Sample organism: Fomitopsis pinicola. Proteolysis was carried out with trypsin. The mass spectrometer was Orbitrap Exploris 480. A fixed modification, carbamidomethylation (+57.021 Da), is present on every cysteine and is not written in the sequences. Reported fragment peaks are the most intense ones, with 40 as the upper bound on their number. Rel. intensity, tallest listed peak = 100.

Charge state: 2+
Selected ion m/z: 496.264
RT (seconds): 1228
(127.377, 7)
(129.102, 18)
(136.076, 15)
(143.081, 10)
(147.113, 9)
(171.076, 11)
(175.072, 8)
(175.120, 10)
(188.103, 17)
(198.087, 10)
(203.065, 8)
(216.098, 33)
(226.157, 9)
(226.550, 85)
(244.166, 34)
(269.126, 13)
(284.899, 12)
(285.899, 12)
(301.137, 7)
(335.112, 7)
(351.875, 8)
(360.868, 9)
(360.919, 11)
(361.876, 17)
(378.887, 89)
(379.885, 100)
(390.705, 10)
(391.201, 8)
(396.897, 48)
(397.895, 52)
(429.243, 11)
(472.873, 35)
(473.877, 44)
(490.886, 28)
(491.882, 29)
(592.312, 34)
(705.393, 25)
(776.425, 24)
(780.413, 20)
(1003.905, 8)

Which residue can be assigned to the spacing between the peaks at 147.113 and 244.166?
Here the gap is 97.053, a match for proline (P) with its residue mass of 97.053.

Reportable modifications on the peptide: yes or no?
No modification to report.

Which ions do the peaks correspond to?
| m/z | ion |
|---|---|
| 147.113 | y_1 |
| 244.166 | y_2 |
| 429.243 | y_5 |
| 592.312 | y_6 |
| 705.393 | y_7 |
| 776.425 | y_8 |
| 216.098 | b_2 |
| 129.102 | y_1-18 |
| 226.157 | y_2-18 |
| 198.087 | b_2-18 |
| 269.126 | b_3-18 |
| 188.103 | a_2 |
| 136.076 | Y immonium |

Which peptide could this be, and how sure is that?
NTAIYGGAPK
Reliability: 0.99

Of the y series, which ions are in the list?
y1, y2, y5, y6, y7 and y8.